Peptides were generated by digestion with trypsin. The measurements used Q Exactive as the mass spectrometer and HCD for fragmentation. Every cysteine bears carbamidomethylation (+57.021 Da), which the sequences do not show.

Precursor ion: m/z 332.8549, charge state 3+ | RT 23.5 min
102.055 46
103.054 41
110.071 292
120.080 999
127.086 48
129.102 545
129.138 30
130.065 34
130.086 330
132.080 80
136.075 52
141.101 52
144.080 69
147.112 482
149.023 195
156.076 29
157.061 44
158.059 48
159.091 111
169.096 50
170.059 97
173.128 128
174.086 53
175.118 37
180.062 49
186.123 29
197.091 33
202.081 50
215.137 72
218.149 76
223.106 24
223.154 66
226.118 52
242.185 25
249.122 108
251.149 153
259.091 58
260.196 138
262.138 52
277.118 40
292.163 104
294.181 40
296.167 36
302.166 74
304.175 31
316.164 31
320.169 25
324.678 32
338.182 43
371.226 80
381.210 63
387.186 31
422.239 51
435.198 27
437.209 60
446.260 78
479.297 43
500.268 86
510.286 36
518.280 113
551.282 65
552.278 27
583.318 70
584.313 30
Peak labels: y1 = 147.112, y2 = 262.138, y4 = 446.260, y5 = 583.318, y5++ = 292.163, y1-H2O = 129.102, y1-NH3 = 130.086, b2-NH3 = 197.091, a2 = 186.123, internal SLH-H2O = 320.169, internal SLH = 338.182, internal HLAD = 437.209, H immonium = 110.071
Candidate peptides:
- VNSLHLADK: 45%
- VNSIHLADK: 45%